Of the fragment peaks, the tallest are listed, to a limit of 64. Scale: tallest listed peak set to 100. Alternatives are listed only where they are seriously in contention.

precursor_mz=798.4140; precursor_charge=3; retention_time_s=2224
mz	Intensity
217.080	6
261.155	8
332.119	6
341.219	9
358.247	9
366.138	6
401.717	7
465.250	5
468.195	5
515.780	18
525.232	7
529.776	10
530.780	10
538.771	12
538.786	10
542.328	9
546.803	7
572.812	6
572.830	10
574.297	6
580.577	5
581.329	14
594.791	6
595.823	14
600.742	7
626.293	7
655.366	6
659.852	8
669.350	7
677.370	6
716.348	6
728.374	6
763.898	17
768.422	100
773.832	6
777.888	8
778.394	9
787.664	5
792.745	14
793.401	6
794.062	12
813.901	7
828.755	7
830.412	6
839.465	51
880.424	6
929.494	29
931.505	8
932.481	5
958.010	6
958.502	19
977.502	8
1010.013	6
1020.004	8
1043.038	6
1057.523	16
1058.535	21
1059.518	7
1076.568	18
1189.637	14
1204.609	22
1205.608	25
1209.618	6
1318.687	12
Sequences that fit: {"ESKKEDLVFIFW[Dioxidation]APENAPLK": 0.40}
Measured neutral mass: 2392.220 Da
Fragment annotation: 217.080 is b2; 465.250 is b8²⁺; 529.776 is b9-H2O²⁺; 538.786 is b9²⁺; 542.328 is y5; 626.293 is internal FIFW[Dioxidation]; 659.852 is b11-H2O²⁺; 768.422 is y7; 777.888 is b12²⁺; 778.394 is b12²⁺ 13C; 792.745 is precursor-NH3³⁺; 830.412 is b7; 839.465 is y8; 929.494 is b8; 1010.013 is b17-H2O²⁺; 1057.523 is y9; 1058.535 is b9-H2O; 1059.518 is b9-NH3; 1076.568 is b9; 1189.637 is b10; 1204.609 is y10; 1205.608 is y10 13C; 1318.687 is b11-H2O

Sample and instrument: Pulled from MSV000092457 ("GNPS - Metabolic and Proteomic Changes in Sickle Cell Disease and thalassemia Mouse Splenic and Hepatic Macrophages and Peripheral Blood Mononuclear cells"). This sample is of Mus musculus origin. Conditions of this sample: material: spleen macrophages; health: beta-thalassemia; genotype: Hbbth3/+ (heterozygous beta1/beta2 globin deletion). For digestion, trypsin was used. What were the spectra measured on? timsTOF Pro 2.